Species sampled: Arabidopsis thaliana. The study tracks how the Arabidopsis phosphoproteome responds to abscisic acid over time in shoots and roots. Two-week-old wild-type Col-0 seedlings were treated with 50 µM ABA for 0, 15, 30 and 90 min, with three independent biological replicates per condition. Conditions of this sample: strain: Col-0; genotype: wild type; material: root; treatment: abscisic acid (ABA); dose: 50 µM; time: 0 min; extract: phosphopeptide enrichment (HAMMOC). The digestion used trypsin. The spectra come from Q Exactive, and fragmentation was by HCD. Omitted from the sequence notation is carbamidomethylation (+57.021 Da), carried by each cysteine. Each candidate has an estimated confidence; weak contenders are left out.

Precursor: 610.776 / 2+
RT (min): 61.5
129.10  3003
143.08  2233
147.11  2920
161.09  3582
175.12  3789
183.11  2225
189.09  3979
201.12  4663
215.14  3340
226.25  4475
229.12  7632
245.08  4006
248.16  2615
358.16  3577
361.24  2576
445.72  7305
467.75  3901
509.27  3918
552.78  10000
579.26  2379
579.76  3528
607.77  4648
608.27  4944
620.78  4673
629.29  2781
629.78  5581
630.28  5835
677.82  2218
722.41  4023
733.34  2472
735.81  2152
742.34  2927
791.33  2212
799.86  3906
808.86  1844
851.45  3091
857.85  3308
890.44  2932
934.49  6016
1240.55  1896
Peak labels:
  147.11 y1 +K
  248.16 y2 +T
  361.24 y3 +L
  722.41 y6 +DFV
  851.45 y7 +E
  189.09 b2 +ST
  129.10 y1-H2O
  934.49 y8-H3PO4
  467.75 y8-H3PO4^2
  161.09 a2
Best match: STT[Phospho]EDFVLTK
P(correct): 99%
Elemental formula: C50H82N11O22P
Calculated mass: 1219.5374 Da
Bonds covered: 6 of 9
Precursor neutral mass: 1219.537 Da